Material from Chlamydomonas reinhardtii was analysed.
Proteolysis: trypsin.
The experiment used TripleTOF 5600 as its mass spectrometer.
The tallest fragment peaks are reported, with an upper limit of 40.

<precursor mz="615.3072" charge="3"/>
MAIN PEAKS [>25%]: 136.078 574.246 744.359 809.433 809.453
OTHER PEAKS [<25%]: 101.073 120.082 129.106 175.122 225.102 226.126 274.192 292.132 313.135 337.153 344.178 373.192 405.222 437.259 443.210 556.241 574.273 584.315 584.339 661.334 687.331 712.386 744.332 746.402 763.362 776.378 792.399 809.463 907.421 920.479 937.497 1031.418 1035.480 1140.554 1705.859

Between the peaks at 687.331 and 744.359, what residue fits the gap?
The residue matching the gap of 57.028 is glycine (G), residue mass 57.021.

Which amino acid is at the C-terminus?
Arginine, R.

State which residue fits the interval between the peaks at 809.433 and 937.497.
The spacing of 128.064 matches glutamine (Q), whose residue mass is 128.059.

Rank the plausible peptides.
{"HSAFMIGYQPQFYVR": "firm"}

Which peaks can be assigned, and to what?
101.073 is imm Q, 120.082 is imm F, 136.078 is imm Y, 175.122 is y1, 225.102 is b2, 274.192 is y2, 292.132 is int. YQ, 373.192 is int. PQF, 405.222 is y6++, 437.259 is y3, 443.210 is b4, 556.241 is b5-H2O, 574.246 is b5, 584.315 is y4, 687.331 is b6, 712.386 is y5, 744.359 is b7, 792.399 is y6-NH3, 809.433 is y6, 907.421 is b8, 920.479 is y7-NH3, 937.497 is y7, 1035.480 is b9, 1140.554 is y9-NH3